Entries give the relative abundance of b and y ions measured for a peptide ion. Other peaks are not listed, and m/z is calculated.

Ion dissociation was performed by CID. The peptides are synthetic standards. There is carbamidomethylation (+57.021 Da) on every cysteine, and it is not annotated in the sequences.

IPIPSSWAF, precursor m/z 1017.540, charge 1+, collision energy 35
694.320;100 y6
852.461;25 b8
781.424;13 b7
904.456;9 y8
807.404;9 y7
595.345;3 b6
508.313;2 b5
510.235;2 y4
423.203;2 y3
597.267;1 y5
324.228;1 b3
421.281;1 b4

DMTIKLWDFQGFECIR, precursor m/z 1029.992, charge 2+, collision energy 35
1357.599;100 y10
1056.493;87 y8
1470.683;63 y11
1171.520;60 y9
1003.492;50 b8
781.366;39 y6
799.893;35 y12++
972.479;31 y15++
702.385;29 b6
888.465;23 b7
1598.778;16 y12
909.425;16 y7
856.435;9 y13++
906.959;8 y14++
577.276;8 y4
1278.619;8 b10
724.345;8 y5
461.206;7 b4
448.234;7 y3
1611.751;5 b13
348.122;5 b3
1150.560;3 b9
1482.709;3 b12
589.301;3 b5
1884.866;2 b15
1335.640;2 b11
1771.782;2 b14
1711.862;2 y13
942.937;1 b15++
735.845;1 y11++
679.303;1 y10++
586.264;1 y9++
668.324;1 b11++
502.250;1 b8++
806.379;1 b13++
1812.910;1 y14

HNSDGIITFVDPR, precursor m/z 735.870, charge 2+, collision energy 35
1199.569;100 b11
272.172;49 y2
1219.632;8 y11
1017.573;7 y9
847.467;6 y7
624.274;5 b6
454.168;4 b4
1084.542;3 b10
1333.675;3 y12
838.405;2 b8
633.336;2 y5
985.474;2 b9
252.109;2 b2
1132.600;1 y10
667.341;1 y12++
486.267;1 y4
387.199;1 y3
960.551;1 y8
511.190;1 b5
1296.622;1 b12
339.141;1 b3
600.288;1 b11++
610.320;1 y11++
369.182;1 b7++
509.290;1 y9++
424.237;1 y7++
493.241;1 b9++
734.383;1 y6

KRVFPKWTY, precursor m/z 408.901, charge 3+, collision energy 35
522.311;100 b8++
182.081;44 y1
694.356;28 y5
531.340;26 b4
266.174;9 b4++
378.748;7 b6++
471.787;7 b7++
548.801;7 y8++
597.303;7 y4
283.129;5 y2
314.700;4 b5++
628.393;3 b5
469.208;3 y3
421.216;2 y6++
756.488;1 b6
285.203;1 b2
841.424;1 y6
384.272;1 b3
192.640;1 b3++
470.750;1 y7++
143.105;1 b2++
940.493;1 y7
942.567;1 b7

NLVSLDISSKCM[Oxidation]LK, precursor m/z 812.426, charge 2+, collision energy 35
698.862;100 y12++
1297.649;91 y11
869.422;80 y7
1097.533;73 y9
982.506;66 y8
649.328;48 y11++
782.390;46 y6
567.263;35 y4
327.203;35 b3
755.404;32 y13++
755.430;32 b7
642.346;28 b6
1210.617;27 y10
1396.717;18 y12
1477.739;14 b13
695.358;14 y5
549.270;13 y9++
1057.589;11 b10
1217.620;9 b11
739.373;9 b13++
605.812;9 y10++
842.462;8 b8
682.831;7 b12++
527.319;6 b5
414.235;6 b4
1364.655;6 b12
407.232;5 y3
529.298;5 b10++
260.197;3 y2
435.215;3 y7++
491.757;3 y8++
929.494;2 b9
228.134;2 b2
609.313;2 b11++
1509.802;1 y13

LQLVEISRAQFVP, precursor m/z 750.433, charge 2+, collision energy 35
692.901;100 b12++
643.367;30 b11++
1384.795;3 b12
1285.726;3 b11
1138.658;2 b10
717.404;2 y6
569.833;2 b10++
696.429;1 b6
804.436;1 y7
1010.599;1 b9
1046.563;1 y9
783.461;1 b7
939.562;1 b8
583.345;1 b5
917.520;1 y8
1258.715;1 y11
242.150;1 b2
454.302;1 b4
1145.631;1 y10
561.303;1 y5
490.266;1 y4
362.207;1 y3
355.234;1 b3
215.139;1 y2
1386.774;1 y12
505.803;1 b9++
470.285;1 b8++
459.264;1 y8++
359.206;1 y6++
523.785;1 y9++

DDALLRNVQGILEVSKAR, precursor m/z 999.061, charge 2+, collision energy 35
941.547;100 y17++
884.034;84 y16++
560.352;12 y5
1313.754;10 y12
1437.770;9 b13
972.584;8 y9
1100.642;6 y10
1199.711;6 y11
802.478;4 y7
1195.643;4 b11
1082.559;3 b10
912.005;3 b17++
684.367;3 b6
848.515;3 y15++
1025.537;3 b9
735.431;3 y13++
1308.727;3 b12
1536.838;2 b14
915.562;2 y8
897.479;2 b8
798.410;2 b7
689.394;2 y6
1823.002;2 b17
461.283;2 y4
791.973;2 y14++
302.098;1 b3
415.182;1 b4
1623.870;1 b15
528.266;1 b5
719.388;1 b13++
1751.965;1 b16
541.783;1 b10++
812.439;1 b15++
374.251;1 y3
657.380;1 y12++
598.325;1 b11++
600.359;1 y11++
1469.855;1 y13
513.272;1 b9++
1582.939;1 y14
1696.023;1 y15
1767.060;1 y16

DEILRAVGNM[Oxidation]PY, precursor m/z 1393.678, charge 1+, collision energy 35
1278.651;100 y11
1149.609;28 y10
1115.551;16 b10
1212.604;15 b11
968.516;13 b9
627.346;11 b5
797.452;5 b7
854.473;4 b8
698.383;4 b6
923.440;3 y8
1036.524;2 y9
767.339;2 y7
696.302;2 y6
471.245;1 b4
426.169;1 y3
540.212;1 y4
597.234;1 y5

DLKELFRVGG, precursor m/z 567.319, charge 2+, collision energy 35
509.806;100 y9++
777.425;84 y7
453.264;73 y8++
648.383;48 y6
535.299;31 y5
486.256;17 b4
501.293;12 b8++
388.230;10 y4
599.340;8 b5
905.520;8 y8
451.758;6 b7++
902.509;4 b7
357.213;4 b3
529.803;4 b9++
746.408;3 b6
229.118;2 b2
389.216;2 y7++
232.129;1 y3
1001.578;1 b8
1018.604;1 y9
324.695;1 y6++
268.153;1 y5++
373.708;1 b6++
300.174;1 b5++

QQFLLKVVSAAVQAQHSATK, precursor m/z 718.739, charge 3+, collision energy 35
949.547;100 y18++
870.443;73 y8
742.384;61 y7
742.435;61 b14++
762.928;52 y15++
819.470;47 y16++
698.881;43 y14++
671.347;35 y6
969.511;33 y9
406.230;32 y4
876.012;32 y17++
485.259;26 y9++
543.289;25 y5
1004.552;25 b19++
556.296;23 y11++
649.347;19 y13++
599.812;17 y12++
630.361;16 b5
1040.548;16 y10
642.887;10 b12++
954.029;8 b18++
956.593;8 b8
248.160;7 y2
319.198;7 y3
520.778;7 y10++
435.725;7 y8++
1198.617;7 y12
371.696;7 y7++
857.524;7 b7
593.353;6 b11++
806.464;5 b15++
874.994;5 b16++
1111.585;4 y11
758.456;4 b6
257.124;3 b2
404.193;3 b3
517.277;3 b4
429.266;2 b7++
1114.662;2 b10
1185.699;2 b11
1043.625;2 b9
272.148;2 y5++
1297.686;2 y13
522.316;2 b9++
1396.754;1 y14
336.177;1 y6++
1284.767;1 b12
1483.863;1 b14
1611.922;1 b15